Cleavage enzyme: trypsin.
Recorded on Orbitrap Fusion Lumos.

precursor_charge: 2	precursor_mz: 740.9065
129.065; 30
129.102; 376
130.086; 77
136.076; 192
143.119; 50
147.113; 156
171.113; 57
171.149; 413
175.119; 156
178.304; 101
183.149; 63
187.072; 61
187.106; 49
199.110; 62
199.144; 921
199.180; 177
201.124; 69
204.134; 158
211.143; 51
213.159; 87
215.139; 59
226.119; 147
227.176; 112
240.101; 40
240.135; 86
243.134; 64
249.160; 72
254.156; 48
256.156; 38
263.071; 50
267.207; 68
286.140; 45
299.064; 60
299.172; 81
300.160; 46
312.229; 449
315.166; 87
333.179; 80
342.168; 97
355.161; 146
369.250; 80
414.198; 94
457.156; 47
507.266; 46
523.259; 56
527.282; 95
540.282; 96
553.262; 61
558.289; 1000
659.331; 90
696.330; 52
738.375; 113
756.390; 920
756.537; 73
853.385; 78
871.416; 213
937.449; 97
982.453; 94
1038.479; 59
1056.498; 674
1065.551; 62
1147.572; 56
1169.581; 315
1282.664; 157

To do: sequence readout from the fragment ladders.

Precursor m/z 740.9065, charge 2+, neutral mass 1479.798 Da.

y-ion ladder, read starting at the C-terminus, from H2O plus a proton (19.018):
y1 147.113: +128.095 = K
y2 204.134: +57.021 = G
y3 333.179: +129.045 = E
y5 558.289: +225.110 = a mass that would fit P + Q
y6 659.331: +101.042 = T
y7 756.390: +97.059 = P
y8 871.416: +115.026 = D
y10 1056.498: +185.082 = a mass that would fit A + N, or G + Q
y11 1169.581: +113.083 = L/I
y12 1282.664: +113.083 = L/I
Delta mass, final y ion to intact peptide (MH+): 198.14 = perhaps V + V

Here is the b series, read from the N-terminus and starting from a proton (1.007):
b2 199.144: +198.137 = perhaps V + V
b3 312.229: +113.085 = L/I

What the steps support is [198.137 Da]LL[185.082 Da]DPT[225.110 Da]EGK; they leave the rest open. L = Leu or Ile.

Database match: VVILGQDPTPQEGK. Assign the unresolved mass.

VV weighs 198.137, for the gap of 198.137.
GQ weighs 185.080, for the gap of 185.082.
PQ weighs 225.111, for the gap of 225.110.
Calculated mass 1479.793 Da; observed 1479.798 Da.

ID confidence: 99%
Annotation:
- 147.113: y1
- 204.134: y2
- 333.179: y3
- 558.289: y5
- 659.331: y6
- 756.390: y7
- 871.416: y8
- 1056.498: y10
- 1169.581: y11
- 1282.664: y12
- 199.144: b2
- 312.229: b3
- 129.102: y1-18
- 130.086: y1-17
- 187.106: y2-17
- 315.166: y3-18
- 540.282: y5-18
- 738.375: y7-18
- 982.453: y9-17
- 1038.479: y10-18
- 171.149: a2
- 143.119: internal LG-28
- 171.113: internal LG
- 187.072: internal EG
- 199.110: internal PT
- 199.180: internal IL-28
- 213.159: internal VI
- 226.119: internal PQ
- 227.176: internal IL
- 299.172: internal LGQ
- 355.161: internal PQE
- 414.198: internal LGQD
- 553.262: internal PTPQE